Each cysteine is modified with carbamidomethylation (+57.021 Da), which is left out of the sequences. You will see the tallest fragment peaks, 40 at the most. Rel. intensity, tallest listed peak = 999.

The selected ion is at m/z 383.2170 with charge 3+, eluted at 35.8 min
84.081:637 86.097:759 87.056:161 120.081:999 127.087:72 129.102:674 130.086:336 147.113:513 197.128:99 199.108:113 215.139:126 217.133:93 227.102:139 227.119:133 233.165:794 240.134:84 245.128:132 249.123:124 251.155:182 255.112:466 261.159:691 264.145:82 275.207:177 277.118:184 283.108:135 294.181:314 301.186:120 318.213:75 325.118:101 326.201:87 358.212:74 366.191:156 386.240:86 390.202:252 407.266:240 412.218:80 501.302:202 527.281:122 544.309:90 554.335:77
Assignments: 120.08 immonium F; 233.17 a2; 86.10 immonium L/I; 261.16 b2; 129.10 y1-H2O; 84.08 immonium K-NH3; 147.11 y1; 130.09 y1-NH3; 390.20 b3; 277.12 int. FE; 227.10 int. PE; 215.14 int. IT; 249.12 int. FE-CO; 527.28 y4-NH3; 301.19 y2-NH3; 199.11 int. TP; 197.13 int. IT-H2O; 544.31 y4; 264.15 y4-NH3++; 318.21 y2
Sequences that fit:
  LFEITPEK[Carbamyl]K - 80%
  other - 20%
Precursor neutral mass: 1146.629 Da

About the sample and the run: Protein digestion was performed with trypsin. The experiment used HCD for fragmentation.